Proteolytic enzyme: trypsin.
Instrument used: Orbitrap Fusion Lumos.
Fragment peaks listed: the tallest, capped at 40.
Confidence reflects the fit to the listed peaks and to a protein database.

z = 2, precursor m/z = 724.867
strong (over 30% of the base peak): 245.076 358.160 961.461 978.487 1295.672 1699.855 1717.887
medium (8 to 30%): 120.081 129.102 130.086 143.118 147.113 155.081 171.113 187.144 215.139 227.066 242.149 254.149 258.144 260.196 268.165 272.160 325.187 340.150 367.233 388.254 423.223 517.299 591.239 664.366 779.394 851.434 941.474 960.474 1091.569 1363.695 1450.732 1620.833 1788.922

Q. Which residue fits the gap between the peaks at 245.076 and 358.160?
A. Here the gap is 113.084, a match for leucine or isoleucine (L/I) with its residue mass of 113.084.

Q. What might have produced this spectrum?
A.
1) EDLLQADFEGALK: 99%

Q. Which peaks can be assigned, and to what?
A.
120.081: imm F
129.102: y1-H2O
130.086: y1-NH3
147.113: y1
227.066: b2-H2O
242.149: internal LQ
245.076: b2
260.196: y2
340.150: b3-H2O
358.160: b3
388.254: y4
517.299: y5
664.366: y6
779.394: y7
960.474: y9-H2O
961.461: y9-NH3
978.487: y9
1091.569: y10
Further peaks fit a co-eluting peptide: GLTLAPGLSPARPLFGSDFEK/3 at m/z 725.06, with b2 171.113, b3 272.160, y3 423.223, y12 1363.695, y13 1450.732, y15 1620.833, y16 1717.887, y17 1788.922